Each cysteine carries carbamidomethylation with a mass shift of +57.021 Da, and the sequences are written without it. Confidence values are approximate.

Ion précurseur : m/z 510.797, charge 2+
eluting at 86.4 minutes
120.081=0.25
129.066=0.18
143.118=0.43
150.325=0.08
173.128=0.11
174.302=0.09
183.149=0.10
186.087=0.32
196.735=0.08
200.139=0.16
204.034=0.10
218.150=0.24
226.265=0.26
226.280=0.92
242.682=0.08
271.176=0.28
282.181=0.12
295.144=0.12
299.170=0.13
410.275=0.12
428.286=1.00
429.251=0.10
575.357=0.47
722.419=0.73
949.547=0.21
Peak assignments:
ion	m/z
y2 +AK	218.150
y4 +PL	428.286
y5 +F	575.357
y6 +F	722.419
y9 +GGI	949.547
b2 +AG	129.066
b3 +G	186.087
b4 +I	299.170
y2-H2O	200.139
y4-H2O	410.275
a4	271.176
internal PLA	282.181
internal FF	295.144
internal FPLA	429.251
imm. F	120.081
Likeliest peptide: AGGIFFPLAK
Assignment confidence: 99%
Intensity explained: 66%
Bonds covered: 7 of 9
Precursor neutral mass: 1019.579 Da
Order not shown by the fragments: P7-L8, A9-K10

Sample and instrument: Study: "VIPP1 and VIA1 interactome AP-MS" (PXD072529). Species listed for the study: Synechocystis sp. PCC 6803 and Chlamydomonas reinhardtii. Conditions of this sample: extract: co-immunoprecipitation eluate, in-gel trypsin digest. For digestion, trypsin was used. Spectra were acquired by HCD fragmentation.